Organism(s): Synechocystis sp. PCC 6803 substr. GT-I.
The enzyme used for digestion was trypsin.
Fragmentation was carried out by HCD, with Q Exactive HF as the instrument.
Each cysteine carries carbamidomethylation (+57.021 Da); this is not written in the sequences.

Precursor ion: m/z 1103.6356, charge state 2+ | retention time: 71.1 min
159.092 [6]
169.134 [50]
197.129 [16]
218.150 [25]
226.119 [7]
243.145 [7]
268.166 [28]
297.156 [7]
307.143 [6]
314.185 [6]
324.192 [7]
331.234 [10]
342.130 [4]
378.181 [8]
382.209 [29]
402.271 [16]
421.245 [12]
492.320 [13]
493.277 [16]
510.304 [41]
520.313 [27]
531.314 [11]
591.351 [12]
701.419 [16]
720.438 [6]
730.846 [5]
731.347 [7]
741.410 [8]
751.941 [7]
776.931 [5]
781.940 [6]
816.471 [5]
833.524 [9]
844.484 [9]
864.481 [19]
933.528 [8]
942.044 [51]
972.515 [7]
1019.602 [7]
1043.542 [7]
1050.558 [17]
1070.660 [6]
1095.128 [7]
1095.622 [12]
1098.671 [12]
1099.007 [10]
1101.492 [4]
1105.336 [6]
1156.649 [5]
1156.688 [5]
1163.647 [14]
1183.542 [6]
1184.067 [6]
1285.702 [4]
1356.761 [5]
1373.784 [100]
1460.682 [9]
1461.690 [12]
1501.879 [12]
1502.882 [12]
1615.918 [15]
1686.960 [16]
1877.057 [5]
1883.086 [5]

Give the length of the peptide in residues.
Its length is 20 residues.

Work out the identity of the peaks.
  159.09 W immonium
  197.13 a2
  218.15 y2
  243.15 internal-NK
  268.17 internal-PVA
  314.19 internal-ANK
  324.19 b3
  331.23 y3
  382.21 internal-PVAN
  402.27 y4
  421.25 b4
  492.32 a5
  510.30 internal-PILW
  520.31 b5
  531.31 y5
  591.35 b6
  701.42 y7
  781.94 b14 2+
  864.48 y8
  933.53 y17-NH3 2+
  942.04 y17 2+
  1050.56 y9
  1095.13 prec-NH3 2+
  1095.62 prec-NH3 2+ isotope
  1163.65 y10
  1356.76 y12-NH3
  1373.78 y12
  1501.88 y13
  1502.88 y13 isotope
  1615.92 y14
  1686.96 y15
  1883.09 y17

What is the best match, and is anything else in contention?
  [Gln->pyro-Glu]-QLVPVANKPILWYGIEAIAK, probability 0.99